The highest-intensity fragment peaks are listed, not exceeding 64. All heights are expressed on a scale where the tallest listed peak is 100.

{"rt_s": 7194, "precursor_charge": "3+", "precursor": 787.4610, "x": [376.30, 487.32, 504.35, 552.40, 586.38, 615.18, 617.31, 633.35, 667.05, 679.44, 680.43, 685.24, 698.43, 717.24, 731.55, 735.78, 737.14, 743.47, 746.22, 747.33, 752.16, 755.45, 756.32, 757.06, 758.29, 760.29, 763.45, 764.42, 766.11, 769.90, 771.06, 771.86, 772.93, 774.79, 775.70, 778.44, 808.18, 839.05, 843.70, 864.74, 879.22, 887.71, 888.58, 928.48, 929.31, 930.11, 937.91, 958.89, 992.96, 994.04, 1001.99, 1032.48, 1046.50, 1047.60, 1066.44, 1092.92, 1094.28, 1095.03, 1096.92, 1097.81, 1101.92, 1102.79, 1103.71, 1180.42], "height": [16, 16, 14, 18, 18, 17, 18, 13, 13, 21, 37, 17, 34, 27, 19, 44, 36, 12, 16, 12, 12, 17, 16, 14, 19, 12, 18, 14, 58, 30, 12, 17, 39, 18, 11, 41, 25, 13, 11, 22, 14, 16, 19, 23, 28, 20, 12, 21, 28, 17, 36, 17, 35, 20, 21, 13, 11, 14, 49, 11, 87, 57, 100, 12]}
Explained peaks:
376.30	y1
504.35	y2
633.35	y3
1103.71	y5
717.24	y8^2+
937.91	y12^2+
1001.99	y13^2+
487.32	b2
586.38	b3
685.24	b4
928.48	b6
808.18	b10^2+
864.74	b11^2+
Proposed peptides:
1. (+229.16)-EQVVNETVEK(+229.16)LEQK(+229.16): high
Elemental formula: C95[13C]12H181N22[15N]3O33
Calculated monoisotopic mass: 2359.3567 Da
Explained intensity: 22%
Cleavages seen: 10 of 13
Taxon: Homo sapiens
Measured neutral mass: 2359.361 Da

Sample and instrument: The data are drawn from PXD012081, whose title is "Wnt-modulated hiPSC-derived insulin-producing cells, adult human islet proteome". Source organism: Homo sapiens. The sample: run type: fraction series; material: hiPSC-derived pancreatic endocrine cells and adult pancreatic islets (mixed in TMT pool); extract: basic pH reversed-phase peptide fraction. The proteins underwent trypsin digestion. Mass spectrometer: Orbitrap Fusion. Fragmentation method: CID. Fragments were measured at unit resolution, so match them within 0.5 m/z.